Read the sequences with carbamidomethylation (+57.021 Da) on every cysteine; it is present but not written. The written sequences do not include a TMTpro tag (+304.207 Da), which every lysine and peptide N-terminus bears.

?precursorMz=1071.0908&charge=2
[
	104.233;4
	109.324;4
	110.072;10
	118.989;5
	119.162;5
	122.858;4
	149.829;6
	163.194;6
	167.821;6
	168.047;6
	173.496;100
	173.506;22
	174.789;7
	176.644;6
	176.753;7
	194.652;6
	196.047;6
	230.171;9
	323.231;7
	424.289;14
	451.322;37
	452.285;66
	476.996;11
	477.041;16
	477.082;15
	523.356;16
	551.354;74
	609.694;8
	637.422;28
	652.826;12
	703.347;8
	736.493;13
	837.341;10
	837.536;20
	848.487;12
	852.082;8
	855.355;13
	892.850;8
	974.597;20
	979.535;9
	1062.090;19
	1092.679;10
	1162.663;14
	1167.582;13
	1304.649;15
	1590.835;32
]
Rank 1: FVPAEMGMHTVSVK 0.99
Modifications: only the fixed ones; Elemental formula: C84[13C]14H159N19[15N]4O25S2; Theoretical neutral mass: 2140.1670 Da; Precursor mass error: +0.0 ppm; Share of listed intensity explained: 58%; Bonds covered: 9 of 13; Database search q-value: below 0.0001; Protein's organism: Mus musculus
Peak assignments: 110.072 (imm H), 424.289 (a1+), 451.322 (y1+), 452.285 (b1+), 523.356 (a2+), 551.354 (b2+), 637.422 (y3+), 652.826 (b9++), 703.347 (b10++), 736.493 (y4+), 837.536 (y5+), 848.487 (b5+), 974.597 (y6+), 979.535 (b6+), 1062.090 (p-H2O++), 1162.663 (y8+), 1167.582 (b8+), 1304.649 (b9+), 1590.835 (y12+)

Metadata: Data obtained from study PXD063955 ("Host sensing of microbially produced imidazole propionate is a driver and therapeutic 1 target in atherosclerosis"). This one is from Mus musculus. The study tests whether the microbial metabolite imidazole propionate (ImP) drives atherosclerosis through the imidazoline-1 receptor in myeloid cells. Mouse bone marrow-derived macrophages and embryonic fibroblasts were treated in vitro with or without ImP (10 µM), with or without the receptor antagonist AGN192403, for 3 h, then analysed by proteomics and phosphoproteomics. The protease here was trypsin. Recorded with HCD fragmentation (instrument: Orbitrap Fusion).